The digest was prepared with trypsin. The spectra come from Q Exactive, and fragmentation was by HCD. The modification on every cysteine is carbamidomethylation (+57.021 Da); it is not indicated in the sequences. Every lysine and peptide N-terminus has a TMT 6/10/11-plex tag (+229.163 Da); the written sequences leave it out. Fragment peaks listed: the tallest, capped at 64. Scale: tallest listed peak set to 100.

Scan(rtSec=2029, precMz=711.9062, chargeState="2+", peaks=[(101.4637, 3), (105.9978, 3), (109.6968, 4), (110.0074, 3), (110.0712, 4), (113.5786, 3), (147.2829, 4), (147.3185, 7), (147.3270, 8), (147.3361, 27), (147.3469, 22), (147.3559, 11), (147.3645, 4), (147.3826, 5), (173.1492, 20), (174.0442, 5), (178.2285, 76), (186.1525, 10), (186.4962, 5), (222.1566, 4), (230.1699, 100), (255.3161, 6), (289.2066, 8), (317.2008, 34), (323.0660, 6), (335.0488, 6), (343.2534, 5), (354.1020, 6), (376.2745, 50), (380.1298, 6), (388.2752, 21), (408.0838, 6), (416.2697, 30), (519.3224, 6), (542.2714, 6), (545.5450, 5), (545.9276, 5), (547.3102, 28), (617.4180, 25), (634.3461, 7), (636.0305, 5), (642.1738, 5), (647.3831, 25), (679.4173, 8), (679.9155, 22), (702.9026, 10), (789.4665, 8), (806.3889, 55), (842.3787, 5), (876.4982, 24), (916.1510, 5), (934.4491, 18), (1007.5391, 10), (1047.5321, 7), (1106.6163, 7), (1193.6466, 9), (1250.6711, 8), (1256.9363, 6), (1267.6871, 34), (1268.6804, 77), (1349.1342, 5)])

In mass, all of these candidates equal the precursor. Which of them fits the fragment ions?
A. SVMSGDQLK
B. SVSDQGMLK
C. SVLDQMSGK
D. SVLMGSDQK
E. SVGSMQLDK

Option A.

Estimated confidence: 99%
Explained peaks: 230.1699 -> tag ion, 289.2066 -> a1, 317.2008 -> b1, 376.2745 -> y1, 388.2752 -> a2, 416.2697 -> b2, 547.3102 -> b3, 617.4180 -> y3, 634.3461 -> b4, 702.9026 -> prec-H2O 2+, 789.4665 -> y5, 806.3889 -> b6, 876.4982 -> y6, 934.4491 -> b7, 1007.5391 -> y7, 1047.5321 -> b8, 1106.6163 -> y8